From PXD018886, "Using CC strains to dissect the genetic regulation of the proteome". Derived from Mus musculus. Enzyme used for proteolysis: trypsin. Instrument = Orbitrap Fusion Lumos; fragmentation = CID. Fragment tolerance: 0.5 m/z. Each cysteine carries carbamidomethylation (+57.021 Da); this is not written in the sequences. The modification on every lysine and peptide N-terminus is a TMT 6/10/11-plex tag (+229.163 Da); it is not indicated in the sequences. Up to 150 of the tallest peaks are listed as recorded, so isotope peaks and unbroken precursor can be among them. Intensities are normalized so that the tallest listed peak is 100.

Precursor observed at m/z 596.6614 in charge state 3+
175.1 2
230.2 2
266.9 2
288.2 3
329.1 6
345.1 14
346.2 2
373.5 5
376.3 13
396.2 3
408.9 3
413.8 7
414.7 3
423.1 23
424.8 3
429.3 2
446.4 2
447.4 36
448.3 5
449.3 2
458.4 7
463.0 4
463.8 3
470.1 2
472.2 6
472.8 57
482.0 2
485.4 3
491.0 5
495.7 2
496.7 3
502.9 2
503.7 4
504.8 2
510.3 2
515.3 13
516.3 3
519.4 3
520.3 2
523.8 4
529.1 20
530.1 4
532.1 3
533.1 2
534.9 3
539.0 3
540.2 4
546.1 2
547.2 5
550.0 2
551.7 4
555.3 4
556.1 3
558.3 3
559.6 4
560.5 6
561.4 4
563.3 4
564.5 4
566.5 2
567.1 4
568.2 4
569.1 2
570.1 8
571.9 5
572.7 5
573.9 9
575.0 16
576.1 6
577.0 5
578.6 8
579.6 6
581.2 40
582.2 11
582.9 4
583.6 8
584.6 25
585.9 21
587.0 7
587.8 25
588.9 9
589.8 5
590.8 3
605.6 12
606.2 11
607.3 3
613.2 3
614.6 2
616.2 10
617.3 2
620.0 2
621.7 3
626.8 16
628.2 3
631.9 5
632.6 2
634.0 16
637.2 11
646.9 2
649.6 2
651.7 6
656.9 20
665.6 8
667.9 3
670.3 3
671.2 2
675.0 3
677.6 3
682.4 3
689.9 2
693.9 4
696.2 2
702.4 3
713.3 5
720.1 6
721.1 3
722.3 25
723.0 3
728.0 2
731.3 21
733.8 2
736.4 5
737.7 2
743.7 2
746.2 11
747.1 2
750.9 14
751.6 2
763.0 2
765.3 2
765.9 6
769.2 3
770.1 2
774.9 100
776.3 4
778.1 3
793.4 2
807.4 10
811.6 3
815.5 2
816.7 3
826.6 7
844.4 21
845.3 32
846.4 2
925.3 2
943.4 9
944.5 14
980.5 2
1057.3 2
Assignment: GSEQDVVIDTGLGLR [99%]
Calculated monoisotopic mass: 1786.9628 Da
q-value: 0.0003
Source protein: Acyl-coenzyme A thioesterase MBLAC2 (Mblac2, Q8BL86)
Location: 37-51
Observed mass: 1786.962 Da
Marked peaks:
mz,ion
175.1,y1
288.2,y2
345.1,y3
423.1,y8++ or b6++
472.8,b7++
515.3,y5
516.3,y5 isotope
529.1,b8++
616.2,y6
617.3,y6 isotope
637.2,b10++
656.9,b11-H2O++
722.3,b12++
731.3,y7
746.2,b5
747.1,b5 isotope
750.9,b13++
807.4,b14++
844.4,y8
845.3,b6
846.4,b6 isotope
943.4,y9
944.5,b7